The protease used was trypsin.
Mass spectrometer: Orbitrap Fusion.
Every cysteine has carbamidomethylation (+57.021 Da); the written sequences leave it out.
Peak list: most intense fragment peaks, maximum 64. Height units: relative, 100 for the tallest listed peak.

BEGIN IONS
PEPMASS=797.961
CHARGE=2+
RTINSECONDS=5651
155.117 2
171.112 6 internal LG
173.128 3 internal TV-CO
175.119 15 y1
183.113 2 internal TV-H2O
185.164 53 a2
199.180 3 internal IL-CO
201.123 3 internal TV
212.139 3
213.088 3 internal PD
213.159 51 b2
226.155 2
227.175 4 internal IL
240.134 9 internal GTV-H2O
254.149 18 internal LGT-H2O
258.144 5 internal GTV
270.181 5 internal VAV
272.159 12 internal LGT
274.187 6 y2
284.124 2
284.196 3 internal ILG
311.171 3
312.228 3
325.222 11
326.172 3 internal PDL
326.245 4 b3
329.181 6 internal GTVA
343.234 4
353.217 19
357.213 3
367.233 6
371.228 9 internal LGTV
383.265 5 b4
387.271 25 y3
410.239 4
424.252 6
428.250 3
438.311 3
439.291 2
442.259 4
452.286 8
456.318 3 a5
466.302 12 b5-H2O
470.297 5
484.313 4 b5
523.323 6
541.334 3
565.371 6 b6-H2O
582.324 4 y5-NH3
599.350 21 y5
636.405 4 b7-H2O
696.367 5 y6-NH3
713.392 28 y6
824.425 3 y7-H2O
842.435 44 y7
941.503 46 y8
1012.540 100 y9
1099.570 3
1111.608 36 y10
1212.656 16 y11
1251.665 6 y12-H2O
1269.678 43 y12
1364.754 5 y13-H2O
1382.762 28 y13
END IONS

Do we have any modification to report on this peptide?
None.

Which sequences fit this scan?
  VILGTVAVENPDLVR (confidence 0.99)

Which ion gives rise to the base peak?
That's y9 at m/z 1012.540, in other words the last 9 residues (AVENPDLVR), charge 1+.

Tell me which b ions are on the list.
b2, b3, b4 and b5.